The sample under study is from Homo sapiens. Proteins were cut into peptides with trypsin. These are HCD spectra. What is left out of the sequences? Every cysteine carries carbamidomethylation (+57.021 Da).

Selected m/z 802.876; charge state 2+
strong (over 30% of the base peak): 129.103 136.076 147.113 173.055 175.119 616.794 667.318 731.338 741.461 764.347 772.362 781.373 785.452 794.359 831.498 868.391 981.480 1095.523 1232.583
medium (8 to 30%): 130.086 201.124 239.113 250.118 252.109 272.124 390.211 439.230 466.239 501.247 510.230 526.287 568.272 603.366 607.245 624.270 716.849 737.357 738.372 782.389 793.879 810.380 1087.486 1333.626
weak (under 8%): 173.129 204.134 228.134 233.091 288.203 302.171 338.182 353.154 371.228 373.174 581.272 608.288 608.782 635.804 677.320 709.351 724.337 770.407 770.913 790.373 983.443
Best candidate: (+43.01)-EVTHNIHYETYR [99%]
Formula: C70H101N21O23 | Explained intensity: 56% | Cleavages seen: 11 of 11 | Protein match: Neuronal-specific septin-3 (SEPTIN3, Q9UH03)
Annotated peaks: 175.119 = y1, 338.182 = y2, 439.230 = y3, 568.272 = y4, 731.338 = y5, 868.391 = y6, 981.480 = y7, 1095.523 = y8, 1232.583 = y9, 616.794 = y9++, 1333.626 = y10, 667.318 = y10++, 716.849 = y11++, 173.055 = b1, 272.124 = b2, 373.174 = b3, 510.230 = b4, 624.270 = b5, 737.357 = b6, 608.288 = y9-NH3++, 607.245 = b5-NH3, 793.879 = p-H2O++, 794.359 = p-NH3++, 173.129 = int. VT-CO, 201.124 = int. VT, 228.134 = int. NI, 239.113 = int. TH, 252.109 = int. HN, 353.154 = int. THN, 466.239 = int. THNI, 136.076 = Y immonium